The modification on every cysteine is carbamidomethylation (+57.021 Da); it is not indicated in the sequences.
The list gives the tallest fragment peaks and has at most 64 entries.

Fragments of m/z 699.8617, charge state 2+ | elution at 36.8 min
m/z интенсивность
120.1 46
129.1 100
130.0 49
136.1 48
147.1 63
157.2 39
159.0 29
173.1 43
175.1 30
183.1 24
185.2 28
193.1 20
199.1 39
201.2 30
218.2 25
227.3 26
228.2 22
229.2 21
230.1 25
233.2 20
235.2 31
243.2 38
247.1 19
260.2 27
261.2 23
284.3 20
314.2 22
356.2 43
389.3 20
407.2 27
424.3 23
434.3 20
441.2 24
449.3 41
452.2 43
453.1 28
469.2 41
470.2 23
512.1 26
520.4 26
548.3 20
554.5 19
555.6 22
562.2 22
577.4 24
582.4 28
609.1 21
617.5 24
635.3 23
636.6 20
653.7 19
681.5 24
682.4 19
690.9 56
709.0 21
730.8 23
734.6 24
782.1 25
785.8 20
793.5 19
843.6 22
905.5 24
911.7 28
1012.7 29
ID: EEKTEFDIFLK
ID confidence: 0.99
Close rivals: none
Elemental formula: C65H99N13O21
Calculated monoisotopic mass: 1397.7078 Da
Precursor mass error: +0.7 ppm
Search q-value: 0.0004
From protein: Large ribosomal subunit protein bL12 (rplL, P57147)
Protein positions: 51-61
Order not fixed by the main ion series: E1-K3, T4-D7
Annotated peaks: Imm-F = 120.1, y1-18 = 129.1, y1 = 147.1, y2-17 = 243.2, y2 = 260.2, y3-18 = 389.3, y3 = 407.2, y4 = 520.4, y5 or y10^2 = 635.3, parent-18^2 = 690.9, y8 = 1012.7

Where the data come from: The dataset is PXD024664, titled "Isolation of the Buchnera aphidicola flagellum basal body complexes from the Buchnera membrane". The sample is from Buchnera aphidicola str. APS (Acyrthosiphon pisum). Digestion was done with trypsin. Measurements were performed with Orbitrap Fusion as the instrument. Low-resolution MS/MS; allow 0.5 m/z on fragment masses.